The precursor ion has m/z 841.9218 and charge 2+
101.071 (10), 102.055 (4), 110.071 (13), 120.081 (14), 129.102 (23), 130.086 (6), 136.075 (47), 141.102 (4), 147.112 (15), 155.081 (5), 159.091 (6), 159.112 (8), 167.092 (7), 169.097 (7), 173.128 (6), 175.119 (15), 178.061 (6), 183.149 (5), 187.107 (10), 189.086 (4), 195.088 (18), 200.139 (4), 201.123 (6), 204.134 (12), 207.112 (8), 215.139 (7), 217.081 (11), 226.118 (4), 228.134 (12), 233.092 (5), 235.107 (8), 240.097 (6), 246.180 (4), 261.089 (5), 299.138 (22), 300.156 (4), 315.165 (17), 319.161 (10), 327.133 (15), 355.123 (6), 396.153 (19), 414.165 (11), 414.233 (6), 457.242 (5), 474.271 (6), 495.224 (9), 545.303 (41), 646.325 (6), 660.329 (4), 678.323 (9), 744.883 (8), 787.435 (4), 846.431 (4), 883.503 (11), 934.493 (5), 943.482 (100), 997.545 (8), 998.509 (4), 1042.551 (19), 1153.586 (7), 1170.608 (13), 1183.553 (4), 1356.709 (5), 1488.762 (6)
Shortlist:
  YYSVQVPSVDAPTTR	high, 99%
Modified residues: none | Formula: C75H115N19O25 | Error: -1.2 ppm | Species: Drosophila melanogaster | Precursor neutral mass: 1681.829 Da | Residues whose order the peaks leave open: S8-V9, P12-T14
Assigned peaks: 101.071 (imm(Q)), 136.075 (imm(Y)), 141.102 (internal AP-CO), 159.112 (internal SV-CO), 169.097 (internal AP), 175.119 (y1), 187.107 (internal SV), 200.139 (internal VQ-CO), 228.134 (internal VQ), 299.138 (a2), 300.156 (internal PTT), 315.165 (internal SVQ), 327.133 (b2), 396.153 (b3-H2O), 414.165 (b3), 414.233 (internal SVQV), 457.242 (y4-NH3), 474.271 (y4), 495.224 (b4-H2O), 545.303 (y5), 660.329 (y6), 846.431 (y8), 943.482 (y9), 1042.551 (y10), 1153.586 (y11-NH3), 1170.608 (y11), 1356.709 (y13)

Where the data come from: The biological material was derived from Drosophila melanogaster. The digesting enzyme was trypsin. MS instrument: Q Exactive | fragmentation: HCD.